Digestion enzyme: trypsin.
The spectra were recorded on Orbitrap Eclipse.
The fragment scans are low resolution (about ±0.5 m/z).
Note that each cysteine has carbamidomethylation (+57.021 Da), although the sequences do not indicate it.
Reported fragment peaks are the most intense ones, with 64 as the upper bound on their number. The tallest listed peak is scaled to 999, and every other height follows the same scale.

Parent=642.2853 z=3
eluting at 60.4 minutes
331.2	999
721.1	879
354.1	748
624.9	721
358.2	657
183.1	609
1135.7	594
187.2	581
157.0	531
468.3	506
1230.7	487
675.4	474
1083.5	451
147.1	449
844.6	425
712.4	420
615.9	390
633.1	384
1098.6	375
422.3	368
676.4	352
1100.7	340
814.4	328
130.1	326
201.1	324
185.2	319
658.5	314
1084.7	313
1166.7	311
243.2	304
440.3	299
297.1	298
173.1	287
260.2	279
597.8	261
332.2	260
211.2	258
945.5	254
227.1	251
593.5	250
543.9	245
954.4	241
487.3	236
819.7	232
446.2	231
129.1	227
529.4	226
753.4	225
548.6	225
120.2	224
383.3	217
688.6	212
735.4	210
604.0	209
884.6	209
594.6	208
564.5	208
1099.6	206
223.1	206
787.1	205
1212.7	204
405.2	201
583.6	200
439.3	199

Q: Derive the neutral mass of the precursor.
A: 1923.834 Da, found by subtracting 1.00728 from the m/z and multiplying the difference by 3.

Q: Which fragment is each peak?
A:
y1: 147.1
y3: 331.2
y4: 446.2
y6: 753.4
y8: 954.4
y9: 1083.5
y10^2: 615.9
y12^2: 721.1
b2: 201.1
y1-H2O: 129.1
y6-H2O: 735.4
b2-H2O: 183.1
b5-NH3: 468.3
a2: 173.1
b3-H2O or y5^2: 297.1
immonium F: 120.2
y9 iso1: 1084.7

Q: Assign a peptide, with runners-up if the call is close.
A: EANGLPIM[Oxidation]ESNCFDPSK, probability 0.99

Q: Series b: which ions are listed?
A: b2.